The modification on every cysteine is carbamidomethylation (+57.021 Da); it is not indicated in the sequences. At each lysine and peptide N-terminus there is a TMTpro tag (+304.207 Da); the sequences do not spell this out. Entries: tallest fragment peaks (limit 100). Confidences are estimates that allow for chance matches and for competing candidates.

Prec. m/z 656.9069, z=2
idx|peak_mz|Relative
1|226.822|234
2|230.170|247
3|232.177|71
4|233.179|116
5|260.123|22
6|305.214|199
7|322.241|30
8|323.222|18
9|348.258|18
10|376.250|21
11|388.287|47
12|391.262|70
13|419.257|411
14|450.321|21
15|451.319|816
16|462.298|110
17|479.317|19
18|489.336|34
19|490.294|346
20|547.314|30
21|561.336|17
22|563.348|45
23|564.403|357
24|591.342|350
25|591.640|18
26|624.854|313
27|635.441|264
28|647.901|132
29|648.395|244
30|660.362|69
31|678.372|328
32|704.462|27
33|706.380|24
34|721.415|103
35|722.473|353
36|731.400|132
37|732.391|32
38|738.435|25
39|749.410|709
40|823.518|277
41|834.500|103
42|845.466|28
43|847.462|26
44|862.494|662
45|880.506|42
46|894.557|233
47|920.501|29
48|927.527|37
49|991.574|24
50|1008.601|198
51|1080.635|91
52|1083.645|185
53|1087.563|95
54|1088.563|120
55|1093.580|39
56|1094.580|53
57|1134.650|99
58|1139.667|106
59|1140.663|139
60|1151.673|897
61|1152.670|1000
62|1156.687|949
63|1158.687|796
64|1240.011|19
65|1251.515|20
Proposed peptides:
1) NATSAIK | 99%
Formula: C45[13C]14H103N11[15N]4O17; Source protein: histidine kinase (cheA, Q6MHS1); Location: 259-265; Organism: Bdellovibrio bacteriovorus
Fragment ions: y1 451.319 | b5 749.410 | b6 862.494 | b1 419.257 | y2 564.403 | y4 722.473 | b3 591.342 | b2 490.294 | b4 678.372 | y5 823.518 | y3 635.441 | parent-NH3^2 648.395 | y6 894.557 | intact tag 305.214 | parent-H2O^2 647.901 | b5-H2O 731.400 | a2 462.298 | a5 721.415 | a6 834.500 | a1 391.262 | b4-H2O 660.362 | a3 563.348 | b5-NH3 732.391 | b6-NH3 845.466 | y4-H2O 704.462 | ATS internal 260.123

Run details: The biological source of the sample is Bdellovibrio bacteriovorus HD100. Experimental condition: strain: HD100 and K-12 MG1655; material: cell pellet; genotype: wild type; medium: Ca/HEPES buffer. The peptides result from digestion with trypsin. Acquisition instrument: Orbitrap Fusion Lumos.